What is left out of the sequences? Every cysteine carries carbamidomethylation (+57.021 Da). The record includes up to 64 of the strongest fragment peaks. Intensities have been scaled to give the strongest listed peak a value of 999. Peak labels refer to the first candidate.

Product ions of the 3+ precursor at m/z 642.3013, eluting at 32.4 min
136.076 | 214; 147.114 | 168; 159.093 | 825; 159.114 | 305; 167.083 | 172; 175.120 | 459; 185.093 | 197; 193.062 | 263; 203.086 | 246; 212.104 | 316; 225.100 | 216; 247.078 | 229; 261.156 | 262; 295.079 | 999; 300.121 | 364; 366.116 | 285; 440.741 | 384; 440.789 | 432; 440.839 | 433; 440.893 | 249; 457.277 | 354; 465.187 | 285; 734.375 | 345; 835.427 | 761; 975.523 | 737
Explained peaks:
147.114: y1
261.156: y2
457.277: y4
975.523: y8
295.079: b2
366.116: b3
465.187: b4
300.121: PDS internal
159.093: immonium W
Peptide matches:
1) M[Oxidation]M[Oxidation]AVPDSWPFHHPVNK 90%
Chemical formula: C87H125N23O23S2
Theoretical neutral mass: 1923.8760 Da
Error: +3.1 ppm
Explained intensity: 45%
Cleavages seen: 7 of 15
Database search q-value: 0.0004
Precursor neutral mass: 1923.882 Da
Residues the ladder does not order: P5-W8, P9-H12, P13-V14

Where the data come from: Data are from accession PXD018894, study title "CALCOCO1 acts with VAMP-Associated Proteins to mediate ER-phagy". This sample is of Homo sapiens origin. Conditions of this sample: strain: Flp-In T-REx HEK293; material: cell lysate; genotype: stable expression of EGFP-CALCOCO1; treatment: bait: EGFP-CALCOCO1; extract: GFP immunoprecipitate. The peptides result from digestion with trypsin. These are HCD spectra acquired on Q Exactive.